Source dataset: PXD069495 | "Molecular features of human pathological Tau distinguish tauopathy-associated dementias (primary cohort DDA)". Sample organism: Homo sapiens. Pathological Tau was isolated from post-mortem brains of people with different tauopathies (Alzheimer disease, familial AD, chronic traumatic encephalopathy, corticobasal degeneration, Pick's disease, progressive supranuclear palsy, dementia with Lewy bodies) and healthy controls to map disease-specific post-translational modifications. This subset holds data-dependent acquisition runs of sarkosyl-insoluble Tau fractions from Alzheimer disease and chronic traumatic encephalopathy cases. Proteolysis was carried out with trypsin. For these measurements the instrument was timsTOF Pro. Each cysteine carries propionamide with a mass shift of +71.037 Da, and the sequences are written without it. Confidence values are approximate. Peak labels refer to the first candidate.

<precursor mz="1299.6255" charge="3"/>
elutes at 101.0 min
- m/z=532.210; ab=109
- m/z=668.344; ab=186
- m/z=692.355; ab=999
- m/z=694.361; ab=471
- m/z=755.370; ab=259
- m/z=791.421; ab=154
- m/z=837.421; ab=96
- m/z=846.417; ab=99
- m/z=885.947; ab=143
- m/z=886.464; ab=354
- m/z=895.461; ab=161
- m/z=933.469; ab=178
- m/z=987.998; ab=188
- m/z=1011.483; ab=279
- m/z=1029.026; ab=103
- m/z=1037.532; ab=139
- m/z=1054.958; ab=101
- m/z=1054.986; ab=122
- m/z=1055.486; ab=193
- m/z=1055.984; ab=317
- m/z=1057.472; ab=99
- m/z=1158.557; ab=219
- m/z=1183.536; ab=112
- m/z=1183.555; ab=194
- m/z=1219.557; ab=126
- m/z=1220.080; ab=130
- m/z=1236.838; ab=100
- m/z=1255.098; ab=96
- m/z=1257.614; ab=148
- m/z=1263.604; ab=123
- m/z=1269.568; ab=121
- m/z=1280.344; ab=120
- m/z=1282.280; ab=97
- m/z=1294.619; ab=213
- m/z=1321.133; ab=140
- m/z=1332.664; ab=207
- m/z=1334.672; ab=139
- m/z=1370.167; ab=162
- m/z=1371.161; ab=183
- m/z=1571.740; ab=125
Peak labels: b17-17(2+) 886.464, y18(2+) 2nd isotope 1055.984, y10 1011.483, y7 755.370, y11 1158.557, b12 1332.664, y21(2+) 1183.555, y18(2+) isotope 1055.486, b18(2+) 987.998, y6 668.344, b8 933.469, b24(2+) 1370.167, y12 1257.614, b17-18(2+) 885.947, b19(2+) 1037.532, b28(2+) 1571.740, y18(2+) 1054.986, b19-17(2+) 1029.026
Top candidate: DLDKANYLSQALQAGTVWVNCYDVFGAQSPFGGYK
Confidence in the match: probable, 90%
PTMs: only the fixed ones
Chemical formula: C177H258N44O54S
Mass error: +0.8 ppm
Bonds covered: 11 of 34
Residues the ladder does not order: D1-L8, S9-L12, Q13-A14, G15-V17, N20-D23, G26-Q28, P30-K35